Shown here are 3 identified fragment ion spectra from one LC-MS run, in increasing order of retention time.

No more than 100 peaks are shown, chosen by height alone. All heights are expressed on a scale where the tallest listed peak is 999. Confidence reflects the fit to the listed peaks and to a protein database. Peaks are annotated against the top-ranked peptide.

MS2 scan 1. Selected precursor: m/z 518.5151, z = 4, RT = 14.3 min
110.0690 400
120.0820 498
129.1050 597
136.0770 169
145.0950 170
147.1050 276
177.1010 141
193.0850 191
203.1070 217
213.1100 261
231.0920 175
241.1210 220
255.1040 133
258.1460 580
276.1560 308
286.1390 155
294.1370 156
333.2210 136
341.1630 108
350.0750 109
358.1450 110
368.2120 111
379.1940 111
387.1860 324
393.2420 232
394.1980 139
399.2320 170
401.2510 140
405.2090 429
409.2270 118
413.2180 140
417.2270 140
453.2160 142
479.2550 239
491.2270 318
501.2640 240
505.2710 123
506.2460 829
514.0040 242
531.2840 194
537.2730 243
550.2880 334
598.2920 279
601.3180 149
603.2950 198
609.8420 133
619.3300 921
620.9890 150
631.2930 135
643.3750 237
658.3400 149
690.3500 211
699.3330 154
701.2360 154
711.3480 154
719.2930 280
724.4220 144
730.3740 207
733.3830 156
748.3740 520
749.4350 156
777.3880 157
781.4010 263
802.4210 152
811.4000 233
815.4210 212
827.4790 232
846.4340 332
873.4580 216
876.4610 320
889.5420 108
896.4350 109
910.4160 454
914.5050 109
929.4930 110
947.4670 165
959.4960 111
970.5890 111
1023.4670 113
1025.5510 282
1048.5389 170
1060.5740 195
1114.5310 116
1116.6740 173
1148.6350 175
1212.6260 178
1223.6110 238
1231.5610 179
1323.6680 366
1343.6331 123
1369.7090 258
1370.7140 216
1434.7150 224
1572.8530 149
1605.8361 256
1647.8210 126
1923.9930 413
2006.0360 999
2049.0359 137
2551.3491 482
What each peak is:
mz,ion
120.0820,immonium F
258.1460,y(2)-H2O
276.1560,y(2)
387.1860,y(3)-H2O
506.2460,y(4)
514.0040,p-H2O⁴⁺
598.2920,b(10)²⁺
601.3180,y(5)-H2O
619.3300,y(5)
730.3740,y(6)-H2O
748.3740,y(6)
876.4610,y(7)
910.4160,b(7)
929.4930,y(8)-H2O
959.4960,b(8)-CH4SO
1048.5389,y(9)
1323.6680,b(11)
1434.7150,b(12)-H2O
1923.9930,y(16)
Sequence: FSREKM[Oxidation]DLTAKELTEEK (0.99)

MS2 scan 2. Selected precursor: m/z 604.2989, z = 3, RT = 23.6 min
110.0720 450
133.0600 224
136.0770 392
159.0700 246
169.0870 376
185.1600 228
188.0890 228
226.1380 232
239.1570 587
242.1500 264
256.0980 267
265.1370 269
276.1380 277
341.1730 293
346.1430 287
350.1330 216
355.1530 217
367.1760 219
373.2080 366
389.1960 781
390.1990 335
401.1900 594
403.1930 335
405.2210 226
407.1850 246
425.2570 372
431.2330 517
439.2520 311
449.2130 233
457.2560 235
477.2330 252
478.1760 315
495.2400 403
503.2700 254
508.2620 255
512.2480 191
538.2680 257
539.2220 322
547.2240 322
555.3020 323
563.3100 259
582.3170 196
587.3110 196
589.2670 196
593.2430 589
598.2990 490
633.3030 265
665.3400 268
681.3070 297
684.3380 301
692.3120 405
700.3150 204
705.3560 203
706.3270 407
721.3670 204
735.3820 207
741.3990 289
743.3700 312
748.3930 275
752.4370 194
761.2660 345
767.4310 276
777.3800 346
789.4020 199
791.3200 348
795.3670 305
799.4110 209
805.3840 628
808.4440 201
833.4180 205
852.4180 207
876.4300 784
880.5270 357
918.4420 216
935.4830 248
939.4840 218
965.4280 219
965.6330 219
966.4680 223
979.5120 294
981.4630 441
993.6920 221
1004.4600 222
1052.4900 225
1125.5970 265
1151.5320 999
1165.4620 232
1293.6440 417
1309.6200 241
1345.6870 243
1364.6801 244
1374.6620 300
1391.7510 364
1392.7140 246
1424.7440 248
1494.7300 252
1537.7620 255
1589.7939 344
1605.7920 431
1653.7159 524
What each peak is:
mz,ion
110.0720,immonium H
133.0600,y(1)
403.1930,b(7)²⁺
449.2130,b(4)
512.2480,b(9)²⁺
598.2990,p-H2O³⁺
692.3120,b(6)
789.4020,b(15)²⁺
805.3840,b(7)
876.4300,b(8)
918.4420,y(9)-NH3
1151.5320,b(11)
1374.6620,b(13)-H2O
1392.7140,b(13)
Sequence: VPDHQDIAFGALQQGTN (0.99)

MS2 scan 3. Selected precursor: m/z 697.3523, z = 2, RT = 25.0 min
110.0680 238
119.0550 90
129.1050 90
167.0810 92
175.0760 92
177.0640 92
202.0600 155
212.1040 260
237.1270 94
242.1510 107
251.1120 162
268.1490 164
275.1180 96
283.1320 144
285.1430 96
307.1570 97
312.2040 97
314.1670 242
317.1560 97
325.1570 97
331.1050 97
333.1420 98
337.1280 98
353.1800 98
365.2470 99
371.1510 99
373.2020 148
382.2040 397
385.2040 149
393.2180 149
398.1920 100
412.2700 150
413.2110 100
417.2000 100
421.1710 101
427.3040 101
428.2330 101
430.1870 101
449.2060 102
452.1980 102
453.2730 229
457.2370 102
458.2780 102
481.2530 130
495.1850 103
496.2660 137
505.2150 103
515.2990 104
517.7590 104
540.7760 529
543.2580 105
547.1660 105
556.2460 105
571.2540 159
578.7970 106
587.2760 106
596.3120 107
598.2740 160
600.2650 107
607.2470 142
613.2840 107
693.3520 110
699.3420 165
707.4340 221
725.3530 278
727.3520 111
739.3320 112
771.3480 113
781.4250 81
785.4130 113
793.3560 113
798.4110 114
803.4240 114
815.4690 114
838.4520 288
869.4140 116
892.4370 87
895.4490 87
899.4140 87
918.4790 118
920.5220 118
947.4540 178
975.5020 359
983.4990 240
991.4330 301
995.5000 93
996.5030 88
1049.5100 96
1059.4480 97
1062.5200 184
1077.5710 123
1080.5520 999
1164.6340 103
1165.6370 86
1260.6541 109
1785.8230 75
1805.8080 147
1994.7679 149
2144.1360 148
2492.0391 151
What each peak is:
mz,ion
393.2180,b(4)-H2O
540.7760,y(11)²⁺
596.3120,b(7)
600.2650,y(5)
699.3420,y(6)
798.4110,y(7)
983.4990,y(10)
1062.5200,y(11)-H2O
1080.5520,y(11)
Sequence: DVVPGGAVVDEIHS (0.90)

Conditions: This one is from Homo sapiens. Sample details: run type: fraction series; strain: IHW09043; material: HLA-homozygous B lymphoblastoid cells; medium: RPMI with 15% fetal bovine serum and sodium pyruvate; extract: HLA-DQ-bound peptides (SPVL3 antibody affinity eluate); fraction: RP-HPLC fraction 20. No digest: the peptides were measured without adding a protease. Instrument of acquisition: TripleTOF 5600.